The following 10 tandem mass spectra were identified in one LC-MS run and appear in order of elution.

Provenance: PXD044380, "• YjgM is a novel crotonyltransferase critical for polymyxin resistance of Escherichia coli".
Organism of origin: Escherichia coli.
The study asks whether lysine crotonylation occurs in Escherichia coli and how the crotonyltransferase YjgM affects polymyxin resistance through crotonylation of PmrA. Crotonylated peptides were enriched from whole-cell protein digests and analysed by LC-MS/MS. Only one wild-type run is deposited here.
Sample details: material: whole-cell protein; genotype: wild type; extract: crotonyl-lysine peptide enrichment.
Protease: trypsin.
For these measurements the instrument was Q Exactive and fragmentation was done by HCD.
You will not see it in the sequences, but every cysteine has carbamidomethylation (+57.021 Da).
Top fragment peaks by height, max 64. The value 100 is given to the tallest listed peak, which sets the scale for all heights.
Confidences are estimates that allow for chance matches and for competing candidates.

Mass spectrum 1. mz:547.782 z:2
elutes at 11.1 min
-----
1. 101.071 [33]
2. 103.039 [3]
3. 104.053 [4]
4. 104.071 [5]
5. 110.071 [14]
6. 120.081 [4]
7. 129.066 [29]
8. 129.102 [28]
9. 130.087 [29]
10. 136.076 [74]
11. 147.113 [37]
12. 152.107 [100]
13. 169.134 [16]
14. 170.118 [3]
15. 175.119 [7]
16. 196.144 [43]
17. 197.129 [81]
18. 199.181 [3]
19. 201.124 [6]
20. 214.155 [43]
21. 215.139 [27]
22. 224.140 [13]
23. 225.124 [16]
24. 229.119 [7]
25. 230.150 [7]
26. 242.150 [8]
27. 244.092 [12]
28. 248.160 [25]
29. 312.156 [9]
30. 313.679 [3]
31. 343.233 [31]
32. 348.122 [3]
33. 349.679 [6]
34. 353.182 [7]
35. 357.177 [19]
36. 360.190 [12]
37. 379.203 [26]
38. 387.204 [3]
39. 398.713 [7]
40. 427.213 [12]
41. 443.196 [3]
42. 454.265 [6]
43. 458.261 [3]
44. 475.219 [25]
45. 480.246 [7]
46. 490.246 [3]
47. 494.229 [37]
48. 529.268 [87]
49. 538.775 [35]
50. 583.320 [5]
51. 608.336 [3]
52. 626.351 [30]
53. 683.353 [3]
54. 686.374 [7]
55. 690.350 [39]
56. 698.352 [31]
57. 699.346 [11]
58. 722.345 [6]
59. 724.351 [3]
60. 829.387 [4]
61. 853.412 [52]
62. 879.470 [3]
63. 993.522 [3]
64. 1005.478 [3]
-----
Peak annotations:
m/z 147.113: y1 +K
m/z 248.160: y2 +T
m/z 379.203: y3 +M
m/z 494.229: y4 +D
m/z 690.350: y5 +K(cr)
m/z 853.412: y6 +Y
m/z 427.213: y6²⁺
m/z 242.150: b2 +QI
m/z 129.102: y1-H2O
m/z 130.087: y1-NH3
m/z 230.150: y2-H2O
m/z 224.140: b2-H2O
m/z 225.124: b2-NH3
m/z 387.204: b3-H2O
m/z 583.320: b4-H2O
m/z 698.352: b5-H2O
m/z 349.679: b5-H2O²⁺
m/z 829.387: b6-H2O
m/z 101.071: a1
m/z 214.155: a2
m/z 538.775: precursor-H2O²⁺
m/z 312.156: internal K(cr)D
m/z 348.122: internal DMT
m/z 360.190: internal YK(cr)
m/z 443.196: internal K(cr)DM
m/z 475.219: internal YK(cr)D
m/z 104.053: Imm-M
m/z 136.076: Imm-Y
Proposed sequence: QIYK(cr)DMTK
P(correct): 99%
Alternatives: none
Calculated monoisotopic mass: 1093.5478 Da
Share of listed intensity explained: 51%
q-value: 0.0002
Source protein: Cytochrome bd-I ubiquinol oxidase subunit 1 (cydA, P0ABJ9)
Observed mass: 1093.549 Da

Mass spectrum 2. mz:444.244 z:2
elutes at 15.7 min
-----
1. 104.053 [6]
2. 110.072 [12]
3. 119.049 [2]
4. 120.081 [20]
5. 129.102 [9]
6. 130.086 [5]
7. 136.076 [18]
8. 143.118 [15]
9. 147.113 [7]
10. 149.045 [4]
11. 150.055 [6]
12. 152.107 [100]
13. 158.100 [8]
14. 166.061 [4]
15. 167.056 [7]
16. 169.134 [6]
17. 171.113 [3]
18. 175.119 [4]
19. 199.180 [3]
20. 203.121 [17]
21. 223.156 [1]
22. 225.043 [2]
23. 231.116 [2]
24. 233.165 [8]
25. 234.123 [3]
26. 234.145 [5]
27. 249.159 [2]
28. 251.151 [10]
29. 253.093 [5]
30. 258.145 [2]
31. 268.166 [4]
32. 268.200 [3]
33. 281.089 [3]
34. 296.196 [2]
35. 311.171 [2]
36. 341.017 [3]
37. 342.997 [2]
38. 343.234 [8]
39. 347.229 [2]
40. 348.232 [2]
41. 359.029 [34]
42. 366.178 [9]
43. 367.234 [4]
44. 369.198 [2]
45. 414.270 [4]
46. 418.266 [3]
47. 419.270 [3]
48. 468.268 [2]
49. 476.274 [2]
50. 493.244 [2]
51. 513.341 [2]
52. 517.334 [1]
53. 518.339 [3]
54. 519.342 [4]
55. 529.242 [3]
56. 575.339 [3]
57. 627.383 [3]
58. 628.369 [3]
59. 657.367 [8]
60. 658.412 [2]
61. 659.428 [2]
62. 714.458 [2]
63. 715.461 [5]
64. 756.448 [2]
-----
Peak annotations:
m/z 147.113: y1 +K
m/z 343.234: y2 +K(cr)
m/z 414.270: y3 +A
m/z 657.367: y5 +GW
m/z 231.116: b2 +MV
m/z 129.102: y1-H2O
m/z 130.086: y1-NH3
m/z 203.121: a2
m/z 104.053: Imm-M
Proposed sequence: MVGWAK(cr)K
P(correct): 90%
Alternatives: none
Calculated monoisotopic mass: 886.4735 Da
Share of listed intensity explained: 15%
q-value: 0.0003
Source protein: Uncharacterized protein YoaC (yoaC, P64491)
Observed mass: 886.473 Da

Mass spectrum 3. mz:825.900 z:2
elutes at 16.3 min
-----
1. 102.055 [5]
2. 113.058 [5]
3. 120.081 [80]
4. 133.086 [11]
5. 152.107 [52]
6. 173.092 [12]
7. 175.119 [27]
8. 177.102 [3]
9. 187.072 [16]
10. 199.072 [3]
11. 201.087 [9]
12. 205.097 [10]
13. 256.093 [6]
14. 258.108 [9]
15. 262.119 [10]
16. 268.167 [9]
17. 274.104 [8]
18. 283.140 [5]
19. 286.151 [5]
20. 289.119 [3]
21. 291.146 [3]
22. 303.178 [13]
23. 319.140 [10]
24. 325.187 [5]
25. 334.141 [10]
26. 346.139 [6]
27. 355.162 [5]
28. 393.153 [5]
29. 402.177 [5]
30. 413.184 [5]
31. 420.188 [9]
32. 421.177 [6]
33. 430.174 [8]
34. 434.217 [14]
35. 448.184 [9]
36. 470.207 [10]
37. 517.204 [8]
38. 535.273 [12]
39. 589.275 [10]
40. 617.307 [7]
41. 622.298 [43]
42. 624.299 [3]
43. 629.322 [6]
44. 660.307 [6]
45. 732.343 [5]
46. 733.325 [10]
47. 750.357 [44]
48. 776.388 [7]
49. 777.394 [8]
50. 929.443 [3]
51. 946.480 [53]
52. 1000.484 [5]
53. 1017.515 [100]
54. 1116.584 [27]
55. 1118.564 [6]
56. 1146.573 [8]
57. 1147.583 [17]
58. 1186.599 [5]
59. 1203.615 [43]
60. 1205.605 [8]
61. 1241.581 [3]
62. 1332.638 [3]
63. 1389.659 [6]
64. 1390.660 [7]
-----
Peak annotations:
m/z 175.119: y1 +R
m/z 303.178: y2 +Q
m/z 434.217: y3 +M
m/z 622.298: y5 +ST
m/z 750.357: y6 +Q
m/z 946.480: y7 +K(cr)
m/z 1017.515: y8 +A
m/z 1116.584: y9 +V
m/z 1203.615: y10 +S
m/z 262.119: b3 +GGF
m/z 319.140: b4 +G
m/z 448.184: b5 +E
m/z 286.151: y2-NH3
m/z 732.343: y6-H2O
m/z 733.325: y6-NH3
m/z 929.443: y7-NH3
m/z 1000.484: y8-NH3
m/z 1186.599: y10-NH3
m/z 430.174: b5-H2O
m/z 517.204: b6-H2O
m/z 291.146: a4
m/z 420.188: a5
m/z 177.102: internal GF-CO
m/z 187.072: internal GE
m/z 205.097: internal GF
m/z 256.093: internal GES-H2O
m/z 268.167: internal AK(cr)
m/z 274.104: internal GES
m/z 325.187: internal K(cr)Q
m/z 334.141: internal FGE
m/z 102.055: Imm-E
m/z 120.081: Imm-F
Proposed sequence: GGFGESVAK(cr)QSTMQR
P(correct): 99%
Alternatives: none
Calculated monoisotopic mass: 1649.7832 Da
Share of listed intensity explained: 69%
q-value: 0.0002
Source protein: UPF0441 protein YgiB (ygiB, Q8XBP4)
Observed mass: 1649.785 Da

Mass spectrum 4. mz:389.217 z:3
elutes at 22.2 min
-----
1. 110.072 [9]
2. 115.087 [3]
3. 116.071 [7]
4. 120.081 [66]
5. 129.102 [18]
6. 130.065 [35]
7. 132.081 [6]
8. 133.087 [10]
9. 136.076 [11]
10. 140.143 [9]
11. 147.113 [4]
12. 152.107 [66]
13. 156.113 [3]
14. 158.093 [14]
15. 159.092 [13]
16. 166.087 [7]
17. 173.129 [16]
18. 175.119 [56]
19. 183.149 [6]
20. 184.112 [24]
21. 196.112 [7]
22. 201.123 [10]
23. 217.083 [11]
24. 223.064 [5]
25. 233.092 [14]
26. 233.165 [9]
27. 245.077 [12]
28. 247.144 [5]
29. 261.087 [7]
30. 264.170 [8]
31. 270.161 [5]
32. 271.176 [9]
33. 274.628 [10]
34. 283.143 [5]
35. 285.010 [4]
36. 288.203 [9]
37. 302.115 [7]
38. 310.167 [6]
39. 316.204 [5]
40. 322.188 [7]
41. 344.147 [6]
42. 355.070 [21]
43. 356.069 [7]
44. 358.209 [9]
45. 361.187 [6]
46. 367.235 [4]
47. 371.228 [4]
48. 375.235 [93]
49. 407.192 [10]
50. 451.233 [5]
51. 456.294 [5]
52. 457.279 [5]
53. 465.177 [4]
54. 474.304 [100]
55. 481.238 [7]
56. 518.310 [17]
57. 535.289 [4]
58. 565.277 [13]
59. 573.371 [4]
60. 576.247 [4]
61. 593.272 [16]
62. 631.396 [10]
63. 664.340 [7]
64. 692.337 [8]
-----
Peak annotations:
m/z 175.119: y1 +R
m/z 288.203: y2 +L
m/z 375.235: y3 +S
m/z 474.304: y4 +V
m/z 573.371: y5 +V
m/z 407.192: b3 +KYD
m/z 593.272: b4 +W
m/z 692.337: b5 +V
m/z 158.093: y1-NH3
m/z 271.176: y2-NH3
m/z 358.209: y3-NH3
m/z 456.294: y4-H2O
m/z 457.279: y4-NH3
m/z 576.247: b4-NH3
m/z 264.170: a2
m/z 565.277: a4
m/z 664.340: a5
m/z 173.129: internal SL-CO
m/z 201.123: internal SL
m/z 302.115: internal DW
m/z 465.177: internal YDW
m/z 136.076: Imm-Y
m/z 159.092: Imm-W
Proposed sequence: KYDWVVSLR
P(correct): 99%
Alternatives: none
Calculated monoisotopic mass: 1164.6291 Da
Share of listed intensity explained: 48%
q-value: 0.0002
Source protein: GMP synthase [glutamine-hydrolyzing] (guaA, P64295)
Observed mass: 1164.629 Da

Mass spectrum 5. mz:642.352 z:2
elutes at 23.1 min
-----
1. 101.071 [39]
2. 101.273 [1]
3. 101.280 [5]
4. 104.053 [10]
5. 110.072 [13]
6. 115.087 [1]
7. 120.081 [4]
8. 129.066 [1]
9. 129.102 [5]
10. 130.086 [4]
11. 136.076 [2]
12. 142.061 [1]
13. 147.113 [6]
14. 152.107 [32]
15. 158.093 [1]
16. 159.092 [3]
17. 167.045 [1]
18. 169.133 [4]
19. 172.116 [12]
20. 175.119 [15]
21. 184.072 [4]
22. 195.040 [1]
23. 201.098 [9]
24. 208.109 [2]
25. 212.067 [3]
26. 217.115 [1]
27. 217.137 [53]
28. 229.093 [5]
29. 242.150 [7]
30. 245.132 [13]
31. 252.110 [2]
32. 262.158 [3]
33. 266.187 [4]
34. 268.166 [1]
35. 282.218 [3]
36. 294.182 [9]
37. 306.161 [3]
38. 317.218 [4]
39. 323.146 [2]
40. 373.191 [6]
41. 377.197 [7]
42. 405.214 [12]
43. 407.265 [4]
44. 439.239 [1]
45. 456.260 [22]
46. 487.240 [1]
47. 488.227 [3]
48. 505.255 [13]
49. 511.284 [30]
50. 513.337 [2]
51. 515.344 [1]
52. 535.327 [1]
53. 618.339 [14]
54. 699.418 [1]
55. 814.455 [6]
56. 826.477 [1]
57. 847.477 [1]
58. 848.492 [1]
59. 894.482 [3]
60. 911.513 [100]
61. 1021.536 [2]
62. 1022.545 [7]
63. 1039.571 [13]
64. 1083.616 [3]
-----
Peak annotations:
m/z 175.119: y1 +R
m/z 306.161: y2 +M
m/z 377.197: y3 +A
m/z 505.255: y4 +Q
m/z 618.339: y5 +I
m/z 814.455: y6 +K(cr)
m/z 911.513: y7 +P
m/z 456.260: y7²⁺
m/z 1039.571: y8 +Q
m/z 245.132: b2 +ML
m/z 373.191: b3 +Q
m/z 158.093: y1-NH3
m/z 488.227: y4-NH3
m/z 894.482: y7-NH3
m/z 1022.545: y8-NH3
m/z 217.137: a2
m/z 242.150: internal LQ
m/z 266.187: internal PK(cr)-CO
m/z 294.182: internal PK(cr)
m/z 407.265: internal PK(cr)I
m/z 535.327: internal LQPK(cr)
m/z 101.071: Imm-Q
m/z 104.053: Imm-M
Proposed sequence: MLQPK(cr)IQAMR
P(correct): 99%
Alternatives: none
Calculated monoisotopic mass: 1282.6890 Da
Share of listed intensity explained: 65%
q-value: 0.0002
Source protein: Membrane protein insertase YidC (yidC, P65625)
Observed mass: 1282.689 Da

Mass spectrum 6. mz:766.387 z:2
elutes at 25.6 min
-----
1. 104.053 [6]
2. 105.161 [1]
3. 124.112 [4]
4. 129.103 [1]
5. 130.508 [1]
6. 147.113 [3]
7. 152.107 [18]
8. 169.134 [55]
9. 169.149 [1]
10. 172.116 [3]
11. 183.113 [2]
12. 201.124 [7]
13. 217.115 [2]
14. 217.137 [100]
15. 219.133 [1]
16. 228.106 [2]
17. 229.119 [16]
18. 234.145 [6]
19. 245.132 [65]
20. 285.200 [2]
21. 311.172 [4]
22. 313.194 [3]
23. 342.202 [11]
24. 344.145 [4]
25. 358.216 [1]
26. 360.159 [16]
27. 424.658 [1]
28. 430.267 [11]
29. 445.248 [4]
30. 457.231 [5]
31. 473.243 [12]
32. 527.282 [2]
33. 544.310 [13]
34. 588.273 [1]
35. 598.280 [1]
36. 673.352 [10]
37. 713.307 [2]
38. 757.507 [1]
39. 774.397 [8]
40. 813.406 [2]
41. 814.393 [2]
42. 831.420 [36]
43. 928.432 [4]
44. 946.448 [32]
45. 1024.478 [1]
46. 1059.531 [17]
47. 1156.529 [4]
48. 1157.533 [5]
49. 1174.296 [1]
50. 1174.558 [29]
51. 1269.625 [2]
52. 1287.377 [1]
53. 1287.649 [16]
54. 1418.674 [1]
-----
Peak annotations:
m/z 147.113: y1 +K
m/z 234.145: y2 +S
m/z 430.267: y3 +K(cr)
m/z 544.310: y4 +N
m/z 673.352: y5 +E
m/z 774.397: y6 +T
m/z 831.420: y7 +G
m/z 946.448: y8 +D
m/z 1059.531: y9 +L
m/z 1174.558: y10 +D
m/z 1287.649: y11 +I
m/z 1418.674: y12 +M
m/z 245.132: b2 +IM
m/z 358.216: b3 +I
m/z 473.243: b4 +D
m/z 129.103: y1-H2O
m/z 217.115: y2-NH3
m/z 527.282: y4-NH3
m/z 813.406: y7-H2O
m/z 814.393: y7-NH3
m/z 928.432: y8-H2O
m/z 1157.533: y10-NH3
m/z 1269.625: y11-H2O
m/z 217.137: a2
m/z 445.248: a4
m/z 201.124: internal ID-CO
m/z 229.119: internal ID
m/z 311.172: internal NK(cr)
m/z 342.202: internal IDL
m/z 344.145: internal DLD
m/z 360.159: internal MID
m/z 457.231: internal IDLD
m/z 104.053: Imm-M
Proposed sequence: IMIDLDGTENK(cr)SK
P(correct): 99%
Alternatives: none
Calculated monoisotopic mass: 1530.7600 Da
Share of listed intensity explained: 81%
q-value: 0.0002
Source protein: Enolase (eno, P0A6Q1)
Observed mass: 1530.759 Da

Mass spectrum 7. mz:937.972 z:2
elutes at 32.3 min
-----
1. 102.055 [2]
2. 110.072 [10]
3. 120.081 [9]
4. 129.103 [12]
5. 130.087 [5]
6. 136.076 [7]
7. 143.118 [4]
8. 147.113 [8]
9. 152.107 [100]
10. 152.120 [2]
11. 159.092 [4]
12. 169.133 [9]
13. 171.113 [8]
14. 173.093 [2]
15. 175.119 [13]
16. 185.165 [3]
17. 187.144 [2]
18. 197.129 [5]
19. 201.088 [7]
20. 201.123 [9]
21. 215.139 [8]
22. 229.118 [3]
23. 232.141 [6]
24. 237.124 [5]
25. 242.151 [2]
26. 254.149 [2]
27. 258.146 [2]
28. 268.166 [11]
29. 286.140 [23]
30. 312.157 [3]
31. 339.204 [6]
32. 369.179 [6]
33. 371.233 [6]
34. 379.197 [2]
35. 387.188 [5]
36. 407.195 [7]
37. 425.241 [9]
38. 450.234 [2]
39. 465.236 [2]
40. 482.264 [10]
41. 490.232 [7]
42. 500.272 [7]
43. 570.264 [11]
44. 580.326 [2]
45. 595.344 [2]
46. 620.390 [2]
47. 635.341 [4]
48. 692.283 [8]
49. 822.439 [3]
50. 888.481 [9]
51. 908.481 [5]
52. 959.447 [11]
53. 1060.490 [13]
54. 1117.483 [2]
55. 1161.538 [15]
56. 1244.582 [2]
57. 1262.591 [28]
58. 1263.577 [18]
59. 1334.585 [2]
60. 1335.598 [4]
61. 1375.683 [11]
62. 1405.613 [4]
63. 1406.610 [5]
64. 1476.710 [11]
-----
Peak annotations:
m/z 175.119: y1 +R
m/z 232.141: y2 +G
m/z 490.232: y4 +EE
m/z 692.283: y6 +SD
m/z 959.447: y8 +AK(cr)
m/z 1060.490: y9 +T
m/z 1161.538: y10 +T
m/z 1262.591: y11 +T
m/z 1375.683: y12 +I
m/z 1476.710: y13 +T
m/z 171.113: b2 +GL
m/z 286.140: b3 +D
m/z 500.272: b5 +IT
m/z 1244.582: y11-H2O
m/z 482.264: b5-H2O
m/z 595.344: b6-H2O
m/z 143.118: a2
m/z 258.146: a3
m/z 102.055: Imm-E
Proposed sequence: GLDITITTTAK(cr)SDEEGR
P(correct): 99%
Alternatives: none
Calculated monoisotopic mass: 1873.9269 Da
Share of listed intensity explained: 35%
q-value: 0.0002
Source protein: Large ribosomal subunit protein uL5 (rplE, P62401)
Observed mass: 1873.929 Da

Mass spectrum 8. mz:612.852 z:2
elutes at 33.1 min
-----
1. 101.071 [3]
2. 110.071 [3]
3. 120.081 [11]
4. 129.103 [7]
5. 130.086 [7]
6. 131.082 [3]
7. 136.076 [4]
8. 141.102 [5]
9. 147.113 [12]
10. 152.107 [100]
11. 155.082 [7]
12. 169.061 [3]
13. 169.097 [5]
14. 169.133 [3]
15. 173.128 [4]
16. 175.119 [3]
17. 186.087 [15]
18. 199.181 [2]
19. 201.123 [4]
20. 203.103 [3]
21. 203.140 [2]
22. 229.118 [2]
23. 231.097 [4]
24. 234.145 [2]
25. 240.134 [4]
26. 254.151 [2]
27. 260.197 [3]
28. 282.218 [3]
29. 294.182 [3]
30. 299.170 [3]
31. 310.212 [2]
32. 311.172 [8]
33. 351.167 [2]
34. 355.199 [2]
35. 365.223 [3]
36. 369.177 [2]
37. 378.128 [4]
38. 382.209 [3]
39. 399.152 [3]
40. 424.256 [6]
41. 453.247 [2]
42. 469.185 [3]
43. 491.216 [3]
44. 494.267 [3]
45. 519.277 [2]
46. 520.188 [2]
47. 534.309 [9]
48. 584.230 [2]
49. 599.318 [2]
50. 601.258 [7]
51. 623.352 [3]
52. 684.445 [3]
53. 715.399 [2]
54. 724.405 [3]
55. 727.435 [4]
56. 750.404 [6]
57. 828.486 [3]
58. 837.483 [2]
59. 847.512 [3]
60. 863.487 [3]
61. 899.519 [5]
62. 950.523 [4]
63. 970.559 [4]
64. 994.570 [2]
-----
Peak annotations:
m/z 203.140: y2 +LA
m/z 186.087: b2 +AN
m/z 299.170: b3 +L
m/z 599.318: b6 +TAQ
m/z 169.061: b2-NH3
m/z 382.209: b4-H2O
m/z 453.247: b5-H2O
m/z 101.071: Imm-Q
Proposed sequence: ANLTAQINK(cr)LA
P(correct): 90%
Alternatives: none
Calculated monoisotopic mass: 1223.6874 Da
Share of listed intensity explained: 9%
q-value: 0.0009
Source protein: Small ribosomal subunit protein bS20 (rpsT, P0A7U9)
Observed mass: 1223.689 Da

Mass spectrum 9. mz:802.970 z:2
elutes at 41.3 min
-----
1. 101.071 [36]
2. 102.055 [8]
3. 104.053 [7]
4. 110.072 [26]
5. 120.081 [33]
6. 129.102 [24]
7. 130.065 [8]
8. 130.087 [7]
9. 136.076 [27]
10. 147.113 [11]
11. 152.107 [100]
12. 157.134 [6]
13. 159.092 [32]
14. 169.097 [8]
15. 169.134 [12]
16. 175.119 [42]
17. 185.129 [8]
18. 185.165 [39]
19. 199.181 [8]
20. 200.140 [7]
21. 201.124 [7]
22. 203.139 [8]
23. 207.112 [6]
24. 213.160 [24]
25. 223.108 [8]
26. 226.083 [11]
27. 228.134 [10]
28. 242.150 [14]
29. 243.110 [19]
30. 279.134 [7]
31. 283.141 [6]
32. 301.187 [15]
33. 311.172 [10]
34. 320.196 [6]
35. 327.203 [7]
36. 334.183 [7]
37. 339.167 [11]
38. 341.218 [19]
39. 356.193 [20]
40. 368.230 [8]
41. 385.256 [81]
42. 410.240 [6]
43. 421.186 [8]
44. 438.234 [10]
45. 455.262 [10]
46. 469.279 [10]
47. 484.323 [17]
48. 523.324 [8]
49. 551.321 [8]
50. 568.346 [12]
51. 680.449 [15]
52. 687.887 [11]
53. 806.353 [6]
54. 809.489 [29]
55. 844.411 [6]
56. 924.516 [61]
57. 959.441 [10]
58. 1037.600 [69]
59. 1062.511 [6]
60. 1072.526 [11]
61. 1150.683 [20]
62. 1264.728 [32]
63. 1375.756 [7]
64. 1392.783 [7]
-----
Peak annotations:
m/z 175.119: y1 +R
m/z 385.256: y3 +PI
m/z 484.323: y4 +V
m/z 680.449: y5 +K(cr)
m/z 809.489: y6 +E
m/z 924.516: y7 +D
m/z 1037.600: y8 +L
m/z 1150.683: y9 +L
m/z 1264.728: y10 +N
m/z 1392.783: y11 +Q
m/z 213.160: b2 +VL
m/z 341.218: b3 +Q
m/z 455.262: b4 +N
m/z 568.346: b5 +L
m/z 368.230: y3-NH3
m/z 1375.756: y11-NH3
m/z 687.887: y11-H2O²⁺
m/z 438.234: b4-NH3
m/z 551.321: b5-NH3
m/z 185.165: a2
m/z 200.140: internal NL-CO
m/z 228.134: internal NL
m/z 242.150: internal LQ
m/z 243.110: internal QN
m/z 356.193: internal LQN
m/z 469.279: internal LQNL
m/z 101.071: Imm-Q
m/z 102.055: Imm-E
Proposed sequence: VLQNLLDEK(cr)VPIR
P(correct): 99%
Alternatives: none
Calculated monoisotopic mass: 1603.9297 Da
Share of listed intensity explained: 57%
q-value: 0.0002
Source protein: Flagellar biosynthesis protein FlhA (flhA, P76298)
Observed mass: 1603.925 Da

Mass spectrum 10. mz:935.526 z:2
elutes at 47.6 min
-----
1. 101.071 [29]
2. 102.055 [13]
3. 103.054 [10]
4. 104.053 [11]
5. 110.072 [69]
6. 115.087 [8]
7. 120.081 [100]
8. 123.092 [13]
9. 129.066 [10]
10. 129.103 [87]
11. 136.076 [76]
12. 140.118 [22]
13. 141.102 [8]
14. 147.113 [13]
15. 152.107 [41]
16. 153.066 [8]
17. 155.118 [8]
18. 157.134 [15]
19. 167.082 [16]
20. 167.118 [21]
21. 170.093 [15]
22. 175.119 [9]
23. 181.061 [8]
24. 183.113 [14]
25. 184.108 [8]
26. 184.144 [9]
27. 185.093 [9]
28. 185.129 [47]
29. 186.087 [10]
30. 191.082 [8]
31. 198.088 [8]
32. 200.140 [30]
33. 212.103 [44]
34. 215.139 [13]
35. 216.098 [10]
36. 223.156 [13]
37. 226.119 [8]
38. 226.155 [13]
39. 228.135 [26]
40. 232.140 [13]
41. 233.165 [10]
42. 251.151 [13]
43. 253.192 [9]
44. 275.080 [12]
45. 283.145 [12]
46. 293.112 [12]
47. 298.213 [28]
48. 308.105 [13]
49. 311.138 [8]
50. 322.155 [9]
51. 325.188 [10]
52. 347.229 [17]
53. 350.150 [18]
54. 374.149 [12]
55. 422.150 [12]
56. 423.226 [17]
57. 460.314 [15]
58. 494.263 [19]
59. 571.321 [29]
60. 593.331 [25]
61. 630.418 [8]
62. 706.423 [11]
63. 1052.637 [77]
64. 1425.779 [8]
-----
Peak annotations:
m/z 147.113: y1 +K
m/z 347.229: y3 +SL
m/z 460.314: y4 +I
m/z 630.418: y6 +AV
m/z 1052.637: y9 +PEK(cr)
m/z 1425.779: y12 +CNV
m/z 185.129: b2 +IA
m/z 298.213: b3 +L
m/z 129.103: y1-H2O
m/z 167.118: b2-H2O
m/z 157.134: a2
m/z 374.149: internal CNV
m/z 422.150: internal FCN
m/z 423.226: internal PEK(cr)
m/z 494.263: internal PEK(cr)A
m/z 593.331: internal PEK(cr)AV
m/z 102.055: Imm-E
m/z 120.081: Imm-F
Proposed sequence: IALFCNVPEK(cr)AVISLK
P(correct): 99%
Alternatives: none
Calculated monoisotopic mass: 1869.0434 Da
Share of listed intensity explained: 41%
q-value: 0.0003
Source protein: CTP synthase (pyrG, P0A7E7)
Observed mass: 1869.037 Da